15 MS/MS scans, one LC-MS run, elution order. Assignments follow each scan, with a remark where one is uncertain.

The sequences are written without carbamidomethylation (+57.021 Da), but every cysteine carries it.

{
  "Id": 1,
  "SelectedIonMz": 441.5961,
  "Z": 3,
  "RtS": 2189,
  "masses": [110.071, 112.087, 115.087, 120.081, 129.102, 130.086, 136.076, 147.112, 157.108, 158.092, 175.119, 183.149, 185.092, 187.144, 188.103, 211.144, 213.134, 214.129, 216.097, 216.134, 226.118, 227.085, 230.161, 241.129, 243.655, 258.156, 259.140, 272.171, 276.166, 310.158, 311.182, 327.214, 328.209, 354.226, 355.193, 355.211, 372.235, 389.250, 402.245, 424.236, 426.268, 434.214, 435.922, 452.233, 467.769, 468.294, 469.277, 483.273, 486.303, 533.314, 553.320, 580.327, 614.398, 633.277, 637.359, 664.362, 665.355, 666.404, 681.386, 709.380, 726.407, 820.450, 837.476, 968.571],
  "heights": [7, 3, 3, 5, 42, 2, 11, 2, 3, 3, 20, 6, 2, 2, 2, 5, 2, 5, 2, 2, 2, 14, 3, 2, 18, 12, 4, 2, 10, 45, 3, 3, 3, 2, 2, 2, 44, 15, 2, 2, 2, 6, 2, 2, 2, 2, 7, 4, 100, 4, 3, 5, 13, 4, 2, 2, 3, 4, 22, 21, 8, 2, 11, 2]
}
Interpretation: RTPK[Biotin]KPLTR [0.90]
Formula: C58H103N19O14S | Theoretical neutral mass: 1321.7653 Da | Explained intensity: 57% | Backbone bonds with an ion: 7 of 8
Assignments:
mz,ion
112.087,immonium R-NH3
157.108,y1-H2O+
158.092,y1-NH3+
175.119,y1+
183.149,int PL-CO
211.144,int PL
230.161,a2+
241.129,b2-NH3+
243.655,y4++
258.156,b2+
259.140,y2-NH3+
276.166,y2+
327.214,a3+
355.193,b4++
355.211,b3+
389.250,y3+
424.236,int PK[Biotin]-CO
435.922,prec-NH3+++
452.233,int PK[Biotin]
467.769,b6++
468.294,y4-H2O+
469.277,y4-NH3+
483.273,int K[Biotin]K
486.303,y4+
533.314,y7++
580.327,int PK[Biotin]K
614.398,y5+
681.386,a4+
709.380,b4+
820.450,b5-NH3+
837.476,b5+
968.571,y6+

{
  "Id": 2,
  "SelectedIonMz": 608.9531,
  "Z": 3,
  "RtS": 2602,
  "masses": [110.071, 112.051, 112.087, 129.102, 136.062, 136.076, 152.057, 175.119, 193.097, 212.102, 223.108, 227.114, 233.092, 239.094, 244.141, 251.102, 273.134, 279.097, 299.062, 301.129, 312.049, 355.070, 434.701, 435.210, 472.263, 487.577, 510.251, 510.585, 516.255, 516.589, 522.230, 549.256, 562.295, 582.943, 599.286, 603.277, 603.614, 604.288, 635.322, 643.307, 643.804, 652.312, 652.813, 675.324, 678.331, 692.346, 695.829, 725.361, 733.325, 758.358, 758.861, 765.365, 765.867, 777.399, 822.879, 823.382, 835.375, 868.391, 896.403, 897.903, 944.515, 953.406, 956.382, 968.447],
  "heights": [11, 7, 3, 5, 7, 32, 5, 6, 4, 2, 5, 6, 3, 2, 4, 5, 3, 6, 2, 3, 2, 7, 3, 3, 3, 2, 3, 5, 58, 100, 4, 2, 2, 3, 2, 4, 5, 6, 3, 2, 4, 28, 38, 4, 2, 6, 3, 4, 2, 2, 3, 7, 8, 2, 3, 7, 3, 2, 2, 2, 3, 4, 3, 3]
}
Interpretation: YDSRPGGYGYGYGR[Methyl]SR [0.40]
Assignments:
mz,ion
112.087,immonium R-NH3
136.076,immonium Y
175.119,y1+
212.102,int PGG
244.141,y2-H2O+
251.102,a2+
279.097,b2+
472.263,y4-NH3+
516.255,y14+++
516.589,y14+++ 13C
522.230,b4+
603.277,prec-NH3+++
603.614,prec-NH3+++ 13C
635.322,y5-NH3+
643.307,y12-H2O++
643.804,y12-NH3++
652.312,y12++
652.813,y12++ 13C
692.346,y6-NH3+
733.325,b7+
765.365,y14-NH3++
765.867,y14-NH3++ 13C
822.879,y15-NH3++
953.406,b9+

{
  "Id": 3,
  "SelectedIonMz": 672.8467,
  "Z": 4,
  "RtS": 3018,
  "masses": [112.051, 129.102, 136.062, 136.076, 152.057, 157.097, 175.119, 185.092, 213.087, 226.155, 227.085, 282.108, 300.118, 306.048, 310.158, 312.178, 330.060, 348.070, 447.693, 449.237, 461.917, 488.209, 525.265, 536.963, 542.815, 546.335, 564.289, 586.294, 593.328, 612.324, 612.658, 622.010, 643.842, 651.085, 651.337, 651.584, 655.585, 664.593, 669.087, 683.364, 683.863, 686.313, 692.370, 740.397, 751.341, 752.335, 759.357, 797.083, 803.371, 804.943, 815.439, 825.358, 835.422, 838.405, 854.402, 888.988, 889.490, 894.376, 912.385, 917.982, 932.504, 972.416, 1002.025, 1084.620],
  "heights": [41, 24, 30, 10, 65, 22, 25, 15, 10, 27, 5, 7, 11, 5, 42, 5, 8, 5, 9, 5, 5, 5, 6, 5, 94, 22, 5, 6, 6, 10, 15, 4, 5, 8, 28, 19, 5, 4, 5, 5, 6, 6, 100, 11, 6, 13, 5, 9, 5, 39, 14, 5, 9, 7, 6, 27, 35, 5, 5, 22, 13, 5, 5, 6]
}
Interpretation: SPDGNK[Biotin]SPAPKPSDLRPGDVSGKR [0.35]
Assignments:
mz,ion
157.097,a2+
175.119,y1+
185.092,b2+
213.087,int PD
226.155,int PK
282.108,b3-H2O+
300.118,b3+
447.693,b7-H2O++
461.917,y13+++
525.265,int PKPSD
536.963,y15+++
542.815,y10++
546.335,y5+
622.010,y18+++
643.842,y12++
651.085,y23++++
683.364,y13-H2O++
683.863,y13-NH3++
692.370,y13++
797.083,y21+++
804.943,y15++
815.439,y8+
825.358,b6+
835.422,y22+++
888.988,y17++
889.490,y17++ 13C
894.376,b7-H2O+
912.385,b7+
932.504,y18++
1084.620,y10+

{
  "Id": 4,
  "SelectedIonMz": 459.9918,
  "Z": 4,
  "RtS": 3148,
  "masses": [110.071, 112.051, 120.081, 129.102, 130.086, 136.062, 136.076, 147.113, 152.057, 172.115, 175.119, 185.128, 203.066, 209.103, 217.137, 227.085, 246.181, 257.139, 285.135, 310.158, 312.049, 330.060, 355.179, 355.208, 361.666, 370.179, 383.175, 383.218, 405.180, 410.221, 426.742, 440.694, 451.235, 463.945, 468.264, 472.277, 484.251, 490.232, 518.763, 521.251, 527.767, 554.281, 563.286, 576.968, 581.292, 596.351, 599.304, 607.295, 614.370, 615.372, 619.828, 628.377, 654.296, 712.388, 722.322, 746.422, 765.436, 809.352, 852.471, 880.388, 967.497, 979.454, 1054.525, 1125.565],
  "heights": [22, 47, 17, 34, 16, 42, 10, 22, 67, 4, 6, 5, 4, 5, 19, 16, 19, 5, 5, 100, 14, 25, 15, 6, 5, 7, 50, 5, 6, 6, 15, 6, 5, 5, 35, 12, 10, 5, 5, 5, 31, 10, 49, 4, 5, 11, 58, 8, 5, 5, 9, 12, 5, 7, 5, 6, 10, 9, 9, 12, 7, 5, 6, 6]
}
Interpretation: IK[Biotin]MIASDSHRPEVK [0.90]
Formula: C79H133N23O23S2 | Theoretical neutral mass: 1835.9386 Da | Explained intensity: 42% | Backbone bonds with an ion: 11 of 13
Assignments:
mz,ion
110.071,immonium H
129.102,y1-H2O+
130.086,y1-NH3+
147.113,y1+
246.181,y2+
383.218,y6++
426.742,y7++
451.235,b2-NH3+
468.264,b2+
472.277,y4+
484.251,y8++
518.763,y9-H2O++
527.767,y9++
554.281,y10-H2O++
563.286,y10++
581.292,b3-H2O+
599.304,b3+
619.828,y11++
628.377,y5+
712.388,b4+
765.436,y6+
852.471,y7+
967.497,y8+
1054.525,y9+
1125.565,y10+

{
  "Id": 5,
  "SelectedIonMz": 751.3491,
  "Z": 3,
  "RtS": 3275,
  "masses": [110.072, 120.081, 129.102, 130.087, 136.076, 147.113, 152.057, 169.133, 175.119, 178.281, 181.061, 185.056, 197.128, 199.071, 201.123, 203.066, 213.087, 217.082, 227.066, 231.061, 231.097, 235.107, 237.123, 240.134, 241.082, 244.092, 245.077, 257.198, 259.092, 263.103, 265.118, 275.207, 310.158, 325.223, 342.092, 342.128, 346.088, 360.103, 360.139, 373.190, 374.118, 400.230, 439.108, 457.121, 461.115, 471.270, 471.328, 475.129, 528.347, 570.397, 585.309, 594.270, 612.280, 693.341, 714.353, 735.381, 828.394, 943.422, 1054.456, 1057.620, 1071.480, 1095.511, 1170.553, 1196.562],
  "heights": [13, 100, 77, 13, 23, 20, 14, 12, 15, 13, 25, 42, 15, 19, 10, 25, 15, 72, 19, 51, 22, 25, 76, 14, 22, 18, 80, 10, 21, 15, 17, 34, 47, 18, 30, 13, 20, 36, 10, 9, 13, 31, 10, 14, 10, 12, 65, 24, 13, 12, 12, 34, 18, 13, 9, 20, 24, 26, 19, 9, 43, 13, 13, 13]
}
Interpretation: EQK[Biotin]VDQQVQDNENAPQR [0.90]
Formula: C91H146N30O35S | Theoretical neutral mass: 2251.0288 Da | Explained intensity: 18% | Backbone bonds with an ion: 10 of 16
Assignments:
mz,ion
175.119,y1+
241.082,b2-NH3+
400.230,y3+
471.270,y4+
585.309,y5+
594.270,b3-H2O+
612.280,b3+
693.341,b4-H2O+
714.353,y6+
828.394,y7+
943.422,y8+
1054.456,y9-NH3+
1071.480,y9+
1170.553,y10+

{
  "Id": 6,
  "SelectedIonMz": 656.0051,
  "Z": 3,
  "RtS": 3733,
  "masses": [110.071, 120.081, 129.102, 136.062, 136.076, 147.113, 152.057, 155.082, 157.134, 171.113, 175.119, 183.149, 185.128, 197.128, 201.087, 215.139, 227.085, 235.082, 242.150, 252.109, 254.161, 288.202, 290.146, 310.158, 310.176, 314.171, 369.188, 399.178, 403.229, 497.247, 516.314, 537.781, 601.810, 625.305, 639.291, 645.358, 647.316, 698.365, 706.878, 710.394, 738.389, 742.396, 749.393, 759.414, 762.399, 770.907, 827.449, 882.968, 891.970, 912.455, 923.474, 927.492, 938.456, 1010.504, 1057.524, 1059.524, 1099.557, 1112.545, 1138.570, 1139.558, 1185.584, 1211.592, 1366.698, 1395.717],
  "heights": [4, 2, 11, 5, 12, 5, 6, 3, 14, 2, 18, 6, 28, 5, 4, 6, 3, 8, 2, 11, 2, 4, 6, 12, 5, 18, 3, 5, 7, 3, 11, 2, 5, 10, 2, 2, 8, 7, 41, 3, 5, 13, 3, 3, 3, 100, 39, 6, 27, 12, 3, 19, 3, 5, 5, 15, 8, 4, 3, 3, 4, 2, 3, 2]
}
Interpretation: RPDQQLQGDGK[Biotin]LIDR at M+1 [0.90]
Formula: C82H137N27O27S | Theoretical neutral mass: 1963.9898 Da | Explained intensity: 13% | Backbone bonds with an ion: 11 of 14
Assignments:
mz,ion
175.119,y1+
254.161,b2+
290.146,y2+
369.188,b3+
403.229,y3+
497.247,b4+
516.314,y4+
625.305,b5+
710.394,a6+
738.389,b6+
923.474,b8+
1099.557,y8+

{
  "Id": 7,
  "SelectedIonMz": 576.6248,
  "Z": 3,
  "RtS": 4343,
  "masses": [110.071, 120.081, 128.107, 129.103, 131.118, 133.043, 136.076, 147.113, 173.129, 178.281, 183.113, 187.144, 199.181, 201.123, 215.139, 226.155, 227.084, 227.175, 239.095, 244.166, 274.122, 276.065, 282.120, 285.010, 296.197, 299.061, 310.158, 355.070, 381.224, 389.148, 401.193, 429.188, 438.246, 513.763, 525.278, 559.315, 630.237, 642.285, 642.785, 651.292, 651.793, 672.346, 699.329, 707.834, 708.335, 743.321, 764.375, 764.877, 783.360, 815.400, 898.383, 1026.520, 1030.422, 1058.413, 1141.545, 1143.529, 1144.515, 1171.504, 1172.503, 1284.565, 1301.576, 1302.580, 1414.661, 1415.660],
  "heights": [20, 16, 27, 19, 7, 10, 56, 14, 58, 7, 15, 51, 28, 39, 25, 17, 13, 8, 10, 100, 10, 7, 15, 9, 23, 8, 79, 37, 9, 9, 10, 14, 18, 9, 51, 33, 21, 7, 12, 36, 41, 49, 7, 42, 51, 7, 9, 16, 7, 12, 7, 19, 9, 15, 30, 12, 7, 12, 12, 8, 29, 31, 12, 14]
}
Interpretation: VTILCDK[Biotin]FSGHPK [0.90]
Formula: C77H122N20O21S2 | Theoretical neutral mass: 1726.8535 Da | Explained intensity: 71% | Backbone bonds with an ion: 11 of 12
Assignments:
mz,ion
110.071,immonium H
120.081,immonium F
129.103,y1-H2O+
133.043,immonium C(cam)
147.113,y1+
173.129,a2+
183.113,b2-H2O+
187.144,int TI-CO
199.181,int IL-CO
201.123,b2+
215.139,int TI
226.155,y2-H2O+
227.175,int IL
244.166,y2+
274.122,int LC
276.065,int CD
282.120,int SGH
296.197,b3-H2O+
381.224,y3+
389.148,int LCD
429.188,int FSGH
438.246,y4+
513.763,y7++
525.278,y5+
630.237,int CDK[Biotin]
642.285,y9-H2O++
642.785,y9-NH3++
651.292,y9++
651.793,y9++ 13C
672.346,y6+
707.834,y10++
708.335,y10++ 13C
743.321,int LCDK[Biotin]
764.375,y11++
764.877,y11++ 13C
1026.520,y7+
1141.545,y8+
1301.576,y9+
1302.580,y9+ 13C
1414.661,y10+
1415.660,y10+ 13C

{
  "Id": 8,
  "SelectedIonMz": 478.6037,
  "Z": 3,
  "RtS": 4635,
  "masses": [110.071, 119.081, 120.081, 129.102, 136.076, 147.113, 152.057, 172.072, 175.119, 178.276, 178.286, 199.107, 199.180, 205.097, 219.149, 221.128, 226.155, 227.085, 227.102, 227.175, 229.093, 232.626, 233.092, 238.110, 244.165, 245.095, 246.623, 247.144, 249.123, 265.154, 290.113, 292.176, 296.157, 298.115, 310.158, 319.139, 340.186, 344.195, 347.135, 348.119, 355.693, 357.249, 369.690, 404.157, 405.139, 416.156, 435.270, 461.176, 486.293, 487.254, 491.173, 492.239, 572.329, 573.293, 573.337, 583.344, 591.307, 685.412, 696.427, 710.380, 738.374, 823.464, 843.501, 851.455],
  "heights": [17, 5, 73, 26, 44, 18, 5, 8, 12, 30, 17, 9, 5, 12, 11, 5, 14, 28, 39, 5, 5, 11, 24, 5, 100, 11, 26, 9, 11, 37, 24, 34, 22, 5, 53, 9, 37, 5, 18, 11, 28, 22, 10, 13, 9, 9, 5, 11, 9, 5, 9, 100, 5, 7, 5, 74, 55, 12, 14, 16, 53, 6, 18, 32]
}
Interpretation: K[Biotin]HVFLPELPK [0.90]
Formula: C69H108N16O15S | Theoretical neutral mass: 1432.7901 Da | Explained intensity: 63% | Backbone bonds with an ion: 8 of 9
Assignments:
mz,ion
110.071,immonium H
120.081,immonium F
129.102,y1-H2O+
147.113,y1+
199.107,int PE-CO
219.149,int VF-CO
226.155,y2-H2O+
227.102,int PE
238.110,b2-NH3++
244.165,y2+
246.623,b2++
247.144,int VF
292.176,y5++
296.157,b3++
340.186,int LPE
357.249,y3+
369.690,b4++
486.293,y4+
487.254,int FLPE
492.239,b2+
573.293,b3-H2O+
583.344,y5+
591.307,b3+
696.427,y6+
710.380,a4+
738.374,b4+
823.464,a5+
843.501,y7+
851.455,b5+

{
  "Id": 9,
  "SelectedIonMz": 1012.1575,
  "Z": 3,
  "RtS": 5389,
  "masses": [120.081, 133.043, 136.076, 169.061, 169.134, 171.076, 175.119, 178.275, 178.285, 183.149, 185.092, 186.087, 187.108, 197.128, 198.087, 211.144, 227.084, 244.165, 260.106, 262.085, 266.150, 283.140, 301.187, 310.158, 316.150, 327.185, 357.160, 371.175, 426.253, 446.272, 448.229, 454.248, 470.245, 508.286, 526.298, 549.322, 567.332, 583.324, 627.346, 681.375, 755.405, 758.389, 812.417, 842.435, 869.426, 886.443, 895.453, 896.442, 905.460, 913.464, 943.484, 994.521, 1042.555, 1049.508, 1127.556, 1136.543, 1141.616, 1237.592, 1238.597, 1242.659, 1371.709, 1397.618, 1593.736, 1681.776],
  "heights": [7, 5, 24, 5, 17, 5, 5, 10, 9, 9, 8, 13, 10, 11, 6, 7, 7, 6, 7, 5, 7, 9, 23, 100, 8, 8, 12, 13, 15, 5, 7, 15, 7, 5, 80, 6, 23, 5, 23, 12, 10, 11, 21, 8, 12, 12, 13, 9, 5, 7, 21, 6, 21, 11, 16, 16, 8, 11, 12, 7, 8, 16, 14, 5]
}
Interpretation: K[Biotin]VLNMTVDVQSPVCTSYQMTPQGPK [0.90]
Formula: C130H212N34O41S4 | Theoretical neutral mass: 3033.4432 Da | Explained intensity: 62% | Backbone bonds with an ion: 17 of 24
Assignments:
mz,ion
133.043,immonium C(cam)
136.076,immonium Y
169.134,int PV-CO
185.092,int SP
186.087,int QG
197.128,int PV
244.165,y2+
260.106,int VC
262.085,int CT
283.140,int PQG
301.187,y3+
316.150,int TVD
327.185,a1+
357.160,int PVC
426.253,a2+
448.229,b6-H2O++
454.248,b2+
526.298,y5+
549.322,b3-H2O+
567.332,b3+
627.346,y6+
681.375,b4+
758.389,y7+
812.417,b5+
869.426,y8-NH3+
886.443,y8+
895.453,b6-H2O+
896.442,b6-NH3+
913.464,b6+
994.521,b7-H2O+
1049.508,y9+
1127.556,b8+
1136.543,y10+
1237.592,y11+
1238.597,y11+ 13C
1397.618,y12+
1593.736,y14+

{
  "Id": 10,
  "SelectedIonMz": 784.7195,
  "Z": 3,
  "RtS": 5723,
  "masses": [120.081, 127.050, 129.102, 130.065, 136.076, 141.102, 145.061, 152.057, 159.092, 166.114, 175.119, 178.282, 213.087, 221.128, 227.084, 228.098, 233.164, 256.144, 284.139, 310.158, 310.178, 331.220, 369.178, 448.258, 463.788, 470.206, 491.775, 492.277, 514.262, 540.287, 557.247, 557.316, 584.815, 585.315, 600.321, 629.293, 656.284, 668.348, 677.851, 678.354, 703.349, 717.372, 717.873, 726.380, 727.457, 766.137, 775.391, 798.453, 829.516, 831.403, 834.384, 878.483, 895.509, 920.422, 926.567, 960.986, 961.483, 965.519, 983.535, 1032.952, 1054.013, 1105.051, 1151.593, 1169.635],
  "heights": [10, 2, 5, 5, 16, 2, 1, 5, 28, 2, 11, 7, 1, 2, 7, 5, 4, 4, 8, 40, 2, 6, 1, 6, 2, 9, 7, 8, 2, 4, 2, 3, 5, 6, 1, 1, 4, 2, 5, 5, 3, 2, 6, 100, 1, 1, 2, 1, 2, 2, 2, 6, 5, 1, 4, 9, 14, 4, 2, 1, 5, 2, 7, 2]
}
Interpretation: GSTWK[Biotin]DPWWSPIQPERR [0.90]
Formula: C108H154N30O28S | Theoretical neutral mass: 2351.1270 Da | Explained intensity: 69% | Backbone bonds with an ion: 13 of 16
Assignments:
mz,ion
127.050,b2-H2O+
145.061,b2+
159.092,immonium W
166.114,y2++
175.119,y1+
213.087,int DP
228.098,b3-H2O+
256.144,int PW-CO
284.139,int PW
331.220,y2+
448.258,y7++
470.206,int K[Biotin]D
491.775,y8++
492.277,y8++ 13C
540.287,y4-NH3+
557.247,int PWWS
557.316,y4+
584.815,y9++
585.315,y9++ 13C
656.284,int WK[Biotin]D
668.348,y5-NH3+
677.851,y10++
678.354,y10++ 13C
717.372,y11-H2O++
717.873,y11-NH3++
726.380,y11++
798.453,y6+
834.384,b12++
878.483,y7-NH3+
895.509,y7+
960.986,y13++
961.483,y13++ 13C
965.519,y8-NH3+
1054.013,y14++
1151.593,y9-NH3+

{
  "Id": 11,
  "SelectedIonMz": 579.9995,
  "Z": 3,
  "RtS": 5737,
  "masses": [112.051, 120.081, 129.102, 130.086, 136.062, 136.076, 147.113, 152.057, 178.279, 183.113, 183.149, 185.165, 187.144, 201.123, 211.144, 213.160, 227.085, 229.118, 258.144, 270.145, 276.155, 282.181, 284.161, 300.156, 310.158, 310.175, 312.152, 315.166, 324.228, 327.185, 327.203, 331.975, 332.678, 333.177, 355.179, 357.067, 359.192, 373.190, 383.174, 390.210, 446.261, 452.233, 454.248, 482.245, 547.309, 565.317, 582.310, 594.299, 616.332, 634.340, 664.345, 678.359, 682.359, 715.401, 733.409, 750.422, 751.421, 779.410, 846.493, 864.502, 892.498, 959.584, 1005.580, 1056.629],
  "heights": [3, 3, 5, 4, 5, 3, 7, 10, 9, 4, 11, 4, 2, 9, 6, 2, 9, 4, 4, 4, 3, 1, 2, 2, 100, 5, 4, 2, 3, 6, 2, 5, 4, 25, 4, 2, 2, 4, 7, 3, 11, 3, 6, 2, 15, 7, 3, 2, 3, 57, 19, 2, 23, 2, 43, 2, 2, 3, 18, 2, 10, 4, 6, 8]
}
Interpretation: EVVK[Biotin]PLLVSTLGEK [0.90]
Formula: C79H136N18O23S | Theoretical neutral mass: 1736.9746 Da | Explained intensity: 63% | Backbone bonds with an ion: 11 of 13
Assignments:
mz,ion
129.102,y1-H2O+
130.086,y1-NH3+
147.113,y1+
183.149,int PL-CO
185.165,int LV-CO
201.123,a2+
211.144,int PL
213.160,int LV
229.118,b2+
258.144,y2-H2O+
276.155,y2+
300.156,int LGE
310.175,b3-H2O+
315.166,y3-H2O+
324.228,int PLL
332.678,b4-H2O++
333.177,y3+
359.192,int STLG
390.210,b5++
446.261,y4+
452.233,int K[Biotin]P
454.248,int VK[Biotin]
547.309,y5+
565.317,int K[Biotin]PL
616.332,y6-H2O+
634.340,y6+
664.345,b4-H2O+
682.359,b4+
715.401,y7-H2O+
733.409,y7+
751.421,a5+
779.410,b5+
846.493,y8+
864.502,a6+
892.498,b6+
959.584,y9+
1005.580,b7+
1056.629,y10+

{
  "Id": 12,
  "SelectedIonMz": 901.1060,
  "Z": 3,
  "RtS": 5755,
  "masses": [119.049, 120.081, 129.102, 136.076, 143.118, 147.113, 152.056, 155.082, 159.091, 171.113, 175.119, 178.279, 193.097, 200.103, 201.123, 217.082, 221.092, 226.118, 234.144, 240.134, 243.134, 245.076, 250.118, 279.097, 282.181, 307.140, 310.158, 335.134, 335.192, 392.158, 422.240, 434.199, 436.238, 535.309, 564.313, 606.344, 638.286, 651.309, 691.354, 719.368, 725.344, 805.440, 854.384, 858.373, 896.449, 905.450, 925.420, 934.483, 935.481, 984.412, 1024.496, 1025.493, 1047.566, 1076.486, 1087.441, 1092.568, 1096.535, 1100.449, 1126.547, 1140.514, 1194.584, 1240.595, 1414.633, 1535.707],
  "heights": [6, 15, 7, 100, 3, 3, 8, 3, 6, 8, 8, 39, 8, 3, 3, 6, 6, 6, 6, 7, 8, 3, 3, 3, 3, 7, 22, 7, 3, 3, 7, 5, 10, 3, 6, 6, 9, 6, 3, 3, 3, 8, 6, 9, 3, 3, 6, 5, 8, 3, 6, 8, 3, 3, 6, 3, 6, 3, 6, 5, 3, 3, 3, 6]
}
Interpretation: VAPSK[Biotin]WEAVDESELEAQAVTTSK [0.85]
Formula: C117H185N29O42S | Theoretical neutral mass: 2700.2953 Da | Explained intensity: 17% | Backbone bonds with an ion: 12 of 22
Assignments:
mz,ion
129.102,y1-H2O+
143.118,a2+
147.113,y1+
159.091,immonium W
171.113,b2+
234.144,y2+
335.192,y3+
436.238,y4+
535.309,y5+
606.344,y6+
691.354,b5-H2O+
805.440,y8+
934.483,y9+
1024.496,b7+
1047.566,y10+
1194.584,b9+

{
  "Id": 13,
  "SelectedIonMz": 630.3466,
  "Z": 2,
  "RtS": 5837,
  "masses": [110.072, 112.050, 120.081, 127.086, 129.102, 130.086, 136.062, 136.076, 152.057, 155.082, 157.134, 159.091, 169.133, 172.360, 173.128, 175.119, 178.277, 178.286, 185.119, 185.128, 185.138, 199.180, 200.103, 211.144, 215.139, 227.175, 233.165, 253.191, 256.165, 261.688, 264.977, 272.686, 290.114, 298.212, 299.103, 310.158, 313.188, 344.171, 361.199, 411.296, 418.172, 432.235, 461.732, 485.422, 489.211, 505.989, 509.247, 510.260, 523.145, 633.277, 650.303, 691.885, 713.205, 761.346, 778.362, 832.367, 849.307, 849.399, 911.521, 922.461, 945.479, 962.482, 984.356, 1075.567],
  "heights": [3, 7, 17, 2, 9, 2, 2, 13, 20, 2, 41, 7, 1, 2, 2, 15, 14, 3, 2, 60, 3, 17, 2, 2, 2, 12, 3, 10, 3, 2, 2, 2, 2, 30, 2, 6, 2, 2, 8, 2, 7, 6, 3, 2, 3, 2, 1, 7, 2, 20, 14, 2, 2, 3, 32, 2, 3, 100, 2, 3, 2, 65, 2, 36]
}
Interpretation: ALLLAQW[Dioxidation]AWR [0.90]
Formula: C60H90N16O14 | Theoretical neutral mass: 1258.6822 Da | Explained intensity: 74% | Backbone bonds with an ion: 8 of 9
Assignments:
mz,ion
157.134,a2+
159.091,immonium W
175.119,y1+
185.128,b2+
199.180,int LL-CO
200.103,int AQ
227.175,int LL
290.114,int W[Dioxidation]A
298.212,b3+
313.188,int LAQ
344.171,y2-NH3+
361.199,y2+
411.296,b4+
418.172,int AQW[Dioxidation]
432.235,y3+
489.211,int AQW[Dioxidation]A
633.277,y4-NH3+
650.303,y4+
778.362,y5+
832.367,y6-NH3+
849.399,y6+
962.482,y7+
1075.567,y8+

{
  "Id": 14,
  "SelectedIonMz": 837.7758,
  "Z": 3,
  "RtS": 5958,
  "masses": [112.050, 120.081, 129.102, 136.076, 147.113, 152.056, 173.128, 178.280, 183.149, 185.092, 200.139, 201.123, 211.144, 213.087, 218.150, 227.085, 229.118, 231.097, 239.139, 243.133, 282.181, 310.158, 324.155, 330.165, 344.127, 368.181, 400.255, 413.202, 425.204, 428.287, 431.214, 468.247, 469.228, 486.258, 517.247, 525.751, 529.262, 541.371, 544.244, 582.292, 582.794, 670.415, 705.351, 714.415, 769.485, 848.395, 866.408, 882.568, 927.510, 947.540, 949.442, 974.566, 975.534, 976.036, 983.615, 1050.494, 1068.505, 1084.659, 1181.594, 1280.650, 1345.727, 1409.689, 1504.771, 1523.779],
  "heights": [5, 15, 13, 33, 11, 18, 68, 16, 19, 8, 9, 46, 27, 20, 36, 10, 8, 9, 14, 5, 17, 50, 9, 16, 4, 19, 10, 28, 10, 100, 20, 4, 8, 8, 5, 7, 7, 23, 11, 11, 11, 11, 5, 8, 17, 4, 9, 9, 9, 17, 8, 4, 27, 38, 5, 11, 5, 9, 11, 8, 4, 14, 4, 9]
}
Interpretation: SLETMPPETSK[Biotin]TTLVELPIAK [0.85]
Formula: C111H187N25O36S2 | Theoretical neutral mass: 2510.3012 Da | Explained intensity: 62% | Backbone bonds with an ion: 13 of 20
Assignments:
mz,ion
129.102,y1-H2O+
147.113,y1+
173.128,a2+
183.149,int LP-CO
200.139,y2-H2O+
201.123,b2+
211.144,int LP
213.087,int ET-H2O
218.150,y2+
229.118,int VE
231.097,int ET
243.133,int LE
282.181,int PIA
324.155,int PPE
330.165,b3+
413.202,b4-H2O+
425.204,int PPET
428.287,y4+
431.214,b4+
541.371,y5+
544.244,b5-H2O+
670.415,y6+
769.485,y7+
866.408,int PPETSK[Biotin]
882.568,y8+
975.534,y16++
976.036,y16++ 13C
983.615,y9+
1084.659,y10+

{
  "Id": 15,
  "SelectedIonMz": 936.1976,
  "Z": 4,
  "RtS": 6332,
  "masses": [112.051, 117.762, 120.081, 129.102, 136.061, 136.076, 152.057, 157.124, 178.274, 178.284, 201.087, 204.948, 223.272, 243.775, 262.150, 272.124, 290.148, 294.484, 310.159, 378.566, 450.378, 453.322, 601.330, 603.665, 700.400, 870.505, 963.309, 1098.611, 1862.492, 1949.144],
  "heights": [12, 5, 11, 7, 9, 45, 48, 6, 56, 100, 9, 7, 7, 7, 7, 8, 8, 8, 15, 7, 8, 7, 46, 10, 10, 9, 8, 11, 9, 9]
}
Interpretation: AEASFAVSSVCEGETSTSNSK[Biotin]TSVLDGIVPIESR at M+1 [0.40]
Assignments:
mz,ion
120.081,immonium F
201.087,b2+
262.150,y2+
272.124,b3+
601.330,y5+
700.400,y6+
870.505,y8+
1098.611,y10+

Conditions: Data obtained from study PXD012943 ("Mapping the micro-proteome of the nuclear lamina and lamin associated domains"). Source species: Mus musculus. For digestion, trypsin was used. Tandem mass spectra were obtained on LTQ Orbitrap by means of HCD fragmentation.